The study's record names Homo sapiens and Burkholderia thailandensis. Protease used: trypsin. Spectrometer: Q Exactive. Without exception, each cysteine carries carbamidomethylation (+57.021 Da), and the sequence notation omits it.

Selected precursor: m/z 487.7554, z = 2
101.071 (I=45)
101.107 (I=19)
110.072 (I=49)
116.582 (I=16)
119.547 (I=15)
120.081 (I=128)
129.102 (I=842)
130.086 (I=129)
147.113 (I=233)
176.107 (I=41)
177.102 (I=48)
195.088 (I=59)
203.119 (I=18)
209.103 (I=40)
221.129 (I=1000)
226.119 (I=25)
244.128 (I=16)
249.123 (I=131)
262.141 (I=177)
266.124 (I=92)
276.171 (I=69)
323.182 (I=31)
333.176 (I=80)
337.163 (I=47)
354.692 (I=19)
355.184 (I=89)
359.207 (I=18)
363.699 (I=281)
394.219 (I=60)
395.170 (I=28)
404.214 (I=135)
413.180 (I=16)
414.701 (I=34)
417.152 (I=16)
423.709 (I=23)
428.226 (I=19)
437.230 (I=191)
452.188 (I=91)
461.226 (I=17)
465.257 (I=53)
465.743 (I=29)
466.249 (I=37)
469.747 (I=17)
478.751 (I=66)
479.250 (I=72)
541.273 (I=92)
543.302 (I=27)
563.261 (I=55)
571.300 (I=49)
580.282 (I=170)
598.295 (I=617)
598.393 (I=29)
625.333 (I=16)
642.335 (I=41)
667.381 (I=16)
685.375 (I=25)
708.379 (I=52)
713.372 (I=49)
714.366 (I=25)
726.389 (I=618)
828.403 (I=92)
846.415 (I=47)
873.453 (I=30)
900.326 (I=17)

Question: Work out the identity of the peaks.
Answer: 147.113 (y1 +K); 262.141 (y2 +D); 333.176 (y3 +A); 404.214 (y4 +A); 541.273 (y5 +H); 598.295 (y6 +G); 726.389 (y7 +K); 363.699 (y7^2); 873.453 (y8 +F); 437.230 (y8^2); 249.123 (b2 +TF); 571.300 (b5 +KGH); 642.335 (b6 +A); 713.372 (b7 +A); 828.403 (b8 +D); 414.701 (b8^2); 129.102 (y1-H2O); 130.086 (y1-NH3); 244.128 (y2-H2O); 580.282 (y6-H2O); 708.379 (y7-H2O); 354.692 (y7-H2O^2); 355.184 (y7-NH3^2); 428.226 (y8-H2O^2); 359.207 (b3-H2O); 221.129 (a2); 543.302 (a5); 685.375 (a7); 478.751 (prec-H2O^2); 195.088 (internal-GH); 209.103 (internal-HA); 266.124 (internal-GHA); 276.171 (internal-FK); 323.182 (internal-KGH); 337.163 (internal-GHAA); 394.219 (internal-KGHA); 395.170 (internal-HAAD); 101.107 (K immonium); 110.072 (H immonium); 120.081 (F immonium); 479.250 (prec-H2O^2+i)

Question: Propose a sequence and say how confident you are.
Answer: {"TFKGHAADK": 0.99}

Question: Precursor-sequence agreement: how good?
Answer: Theoretical m/z 487.7563; mass error -1.9 ppm.